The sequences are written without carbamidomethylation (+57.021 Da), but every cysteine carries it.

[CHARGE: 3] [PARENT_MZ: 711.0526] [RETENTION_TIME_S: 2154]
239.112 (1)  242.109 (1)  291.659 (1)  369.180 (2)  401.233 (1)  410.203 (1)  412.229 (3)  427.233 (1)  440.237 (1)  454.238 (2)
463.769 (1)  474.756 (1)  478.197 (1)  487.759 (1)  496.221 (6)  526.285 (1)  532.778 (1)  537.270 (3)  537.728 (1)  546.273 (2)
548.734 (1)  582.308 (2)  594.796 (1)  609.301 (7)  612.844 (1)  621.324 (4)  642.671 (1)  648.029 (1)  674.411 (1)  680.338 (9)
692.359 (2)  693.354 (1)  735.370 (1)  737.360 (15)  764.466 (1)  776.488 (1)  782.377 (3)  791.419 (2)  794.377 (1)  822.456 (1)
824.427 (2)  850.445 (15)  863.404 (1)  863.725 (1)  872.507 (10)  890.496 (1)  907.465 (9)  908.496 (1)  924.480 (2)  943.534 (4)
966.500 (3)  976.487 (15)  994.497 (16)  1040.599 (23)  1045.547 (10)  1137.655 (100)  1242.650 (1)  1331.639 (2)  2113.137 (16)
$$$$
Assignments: 674.411 y6, 872.507 y8, 943.534 y9, 1040.599 y10, 1137.655 y11, 612.844 y12²⁺, 496.221 b5, 609.301 b6, 680.338 b7, 737.360 b8, 369.180 b8²⁺, 850.445 b9, 907.465 b10, 454.238 b10²⁺, 994.497 b11, 546.273 b12²⁺, 594.796 b13²⁺, 463.769 y9-NH3²⁺, 976.487 b11-H2O, 537.270 b12-H2O²⁺, 621.324 b14-H2O²⁺, 966.500 a11, 526.285 internal PTVEV
Ranking:
* ATHDALAGIGSPPAPTVEVVTK, very high, 99%
Modified residues: none; Theoretical neutral mass: 2130.1321 Da; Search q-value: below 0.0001; Measured neutral mass: 2130.136 Da; Order not shown by the fragments: A1-A5, P15-T16, V17-K22

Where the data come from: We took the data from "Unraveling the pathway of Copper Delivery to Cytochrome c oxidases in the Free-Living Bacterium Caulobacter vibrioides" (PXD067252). This sample is of Caulobacter vibrioides NA1000 origin. The sample: strain: NA1000; material: whole cells. Enzyme: trypsin. Spectrometer: timsTOF Pro.